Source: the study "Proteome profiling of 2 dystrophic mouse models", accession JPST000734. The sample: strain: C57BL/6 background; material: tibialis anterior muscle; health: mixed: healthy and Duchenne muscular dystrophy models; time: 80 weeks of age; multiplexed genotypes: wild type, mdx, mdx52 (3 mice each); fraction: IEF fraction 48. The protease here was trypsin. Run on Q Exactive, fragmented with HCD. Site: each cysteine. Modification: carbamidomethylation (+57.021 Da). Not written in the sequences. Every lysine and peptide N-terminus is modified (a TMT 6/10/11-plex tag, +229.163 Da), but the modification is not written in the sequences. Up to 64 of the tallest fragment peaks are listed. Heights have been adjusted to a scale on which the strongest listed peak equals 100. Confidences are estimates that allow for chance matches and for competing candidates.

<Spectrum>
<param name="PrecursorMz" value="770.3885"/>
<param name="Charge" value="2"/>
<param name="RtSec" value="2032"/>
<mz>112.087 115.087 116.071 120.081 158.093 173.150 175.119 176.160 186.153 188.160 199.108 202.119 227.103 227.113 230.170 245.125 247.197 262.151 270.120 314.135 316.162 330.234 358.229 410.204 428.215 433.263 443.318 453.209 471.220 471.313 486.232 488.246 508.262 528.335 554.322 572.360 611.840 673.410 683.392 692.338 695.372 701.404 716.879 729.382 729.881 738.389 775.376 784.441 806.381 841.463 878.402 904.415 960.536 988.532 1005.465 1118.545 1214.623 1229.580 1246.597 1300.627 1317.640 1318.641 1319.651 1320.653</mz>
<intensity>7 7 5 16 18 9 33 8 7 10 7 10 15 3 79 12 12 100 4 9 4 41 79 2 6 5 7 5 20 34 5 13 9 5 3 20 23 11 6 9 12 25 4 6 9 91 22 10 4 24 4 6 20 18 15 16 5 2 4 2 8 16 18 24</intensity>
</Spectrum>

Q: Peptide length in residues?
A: Number of residues: 11.

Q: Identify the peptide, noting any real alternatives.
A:
* QLTEM(+15.99)GFPESR (confident)

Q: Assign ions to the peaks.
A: [(112.09, "immonium R-NH3"), (120.08, "immonium F"), (158.09, "y1-NH3+"), (175.12, "y1+"), (199.11, "internal PE-CO"), (227.10, "internal PE"), (230.17, "intact tag"), (245.13, "y2-NH3+"), (262.15, "y2+"), (314.14, "internal PES"), (330.23, "a1+"), (358.23, "b1+"), (443.32, "a2+"), (471.22, "y4-NH3+"), (471.31, "b2+"), (488.25, "y4+"), (572.36, "b3+"), (673.41, "a4+"), (683.39, "b4-H2O+"), (692.34, "y6+"), (701.40, "b4+"), (738.39, "precursor-CH4SO++"), (775.38, "y7-CH4SO+"), (784.44, "b5-CH4SO+"), (841.46, "b6-CH4SO+"), (904.42, "y8-CH4SO+"), (988.53, "b7-CH4SO+"), (1005.47, "y9-CH4SO+"), (1118.55, "y10-CH4SO+"), (1214.62, "b9-CH4SO+")]

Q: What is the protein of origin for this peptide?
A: Ubiquitin-associated domain-containing protein 1 (Ubac1, Q8VDI7), residues 199 to 209.

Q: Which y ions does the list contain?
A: y1, y2, y4 and y6.